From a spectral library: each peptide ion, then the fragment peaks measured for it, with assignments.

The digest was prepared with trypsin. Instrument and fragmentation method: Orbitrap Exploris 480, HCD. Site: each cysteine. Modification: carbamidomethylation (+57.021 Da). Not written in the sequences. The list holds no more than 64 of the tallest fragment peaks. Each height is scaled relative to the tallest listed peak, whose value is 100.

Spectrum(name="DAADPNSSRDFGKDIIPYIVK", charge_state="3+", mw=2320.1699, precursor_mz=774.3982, masses=np.array([1330.686,1152.525,1151.540,1105.572,1095.573,1094.539,1068.570,1068.064,1039.507,1038.522,1032.544,1029.393,1001.511,989.479,982.474,981.471,980.490,975.029,960.583,947.501,926.498,893.438,853.428,852.439,848.467,845.549,817.388,765.886,765.397,757.395,756.357,749.403,739.338,738.823,732.467,710.357,660.345,657.285,650.356,646.882,619.381,553.261,552.758,527.299,495.243,374.207,373.135,285.154,261.123,258.108,246.181,228.134,216.098,213.087,187.071,186.124,175.119,159.076,147.113,136.076,130.087,129.102,120.081,101.071]), heights=np.array([11,6,14,5,6,6,20,8,8,5,16,12,6,9,13,12,7,67,19,5,7,10,7,8,5,10,6,6,6,6,9,8,6,6,11,7,18,6,9,10,35,6,5,10,7,7,28,6,7,32,18,6,9,8,100,11,9,59,27,25,10,30,10,6]), ion=["","","","","","","y(19)²⁺+i","y(19)²⁺","","","y(18)²⁺","","","","","","","y(17)²⁺","y(8)","","y(16)²⁺","","","","","y(7)","","","","","","","","b(14)²⁺","y(6)","","","","","y(11)²⁺","y(5)","","","","","internal IPY","b(4)","","internal PY","b(3)","y(2)","","","internal DP","b(2)","internal GK","","a(2)","y(1)","imm(Y)","y(1)-NH3","y(1)-H2O","imm(F)",""])
Match probability: 0.99

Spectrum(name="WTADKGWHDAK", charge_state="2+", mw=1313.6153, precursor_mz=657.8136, masses=np.array([1288.360,1168.523,1140.569,1139.540,1129.553,1128.534,1097.473,1080.471,1027.489,1009.483,983.465,982.445,956.458,935.447,934.444,871.454,842.418,841.427,810.352,727.343,713.339,649.308,648.815,648.314,640.307,635.801,635.298,627.315,625.329,604.268,593.780,584.764,584.266,564.770,549.246,527.754,494.235,492.216,474.192,470.235,403.382,379.207,359.191,352.214,351.213,341.803,341.158,333.176,288.133,271.106,260.138,228.346,218.150,175.119,159.092,147.113,130.086,130.065,129.102,116.952,110.071]), heights=np.array([13,24,23,14,28,42,49,16,94,16,14,27,34,42,25,25,15,47,23,13,57,67,56,17,17,28,14,14,38,13,13,24,18,32,23,15,16,14,24,24,11,33,13,21,20,13,12,46,31,17,25,12,93,52,86,55,20,34,100,12,89]), ion=["","b(10)","","","","y(10)","b(9)","b(9)-NH3","y(9)","y(9)-H2O","","b(8)","y(8)","","","","","y(7)","","","y(6)","precursor-NH3²⁺","precursor-H2O²⁺","","","","","","","","","b(10)²⁺","","y(10)²⁺","b(9)²⁺","","","","b(4)","y(4)","","","","","","","b(3)-H2O","y(3)","b(2)","","a(2)","","y(2)","","imm(W)","y(1)","y(1)-NH3","","y(1)-H2O","","imm(H)"])
Match probability: 0.99

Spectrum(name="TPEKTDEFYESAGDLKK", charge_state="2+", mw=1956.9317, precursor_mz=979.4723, masses=np.array([1760.797,1759.871,1684.717,1683.751,1631.818,1630.780,1572.639,1571.668,1570.629,1502.703,1484.677,1401.654,1398.641,1328.588,1286.615,1240.530,1158.576,1157.589,1111.493,1010.512,970.963,970.465,962.457,961.959,961.489,957.958,957.460,948.428,929.447,928.945,916.475,915.918,915.460,906.424,880.915,880.425,847.435,815.895,801.360,787.478,786.486,786.322,718.406,672.328,631.374,621.319,560.337,557.293,456.243,388.291,355.196,328.149,310.140,276.207,275.208,258.144,242.184,240.133,227.102,199.107,171.113,147.112,129.102,102.055]), heights=np.array([12,14,18,16,9,14,13,29,36,77,11,40,8,8,34,16,25,29,20,37,65,49,25,12,11,37,23,30,27,15,45,8,25,9,23,16,23,28,25,8,19,12,34,35,20,24,21,30,50,63,22,32,12,8,34,10,14,24,10,29,31,21,100,13]), ion=["","","","b(15)","","y(14)","","","b(14)","y(13)","y(13)-H2O","y(12)","","","y(11)","b(10)","","y(10)","b(9)","y(9)","precursor-NH3²⁺","precursor-H2O²⁺","","","","","","b(8)","y(16)²⁺+i","y(16)²⁺","","","","b(16)²⁺","","y(15)²⁺","y(8)","y(14)²⁺","b(7)","","","","y(7)","b(6)","y(6)","","y(5)","b(5)","b(4)","y(3)","internal PEK","b(3)","b(3)-H2O","","y(2)","internal EK","internal LK","internal EK-H2O","internal PE","b(2)","a(2)","y(1)","y(1)-H2O","imm(E)"])
Match probability: 0.99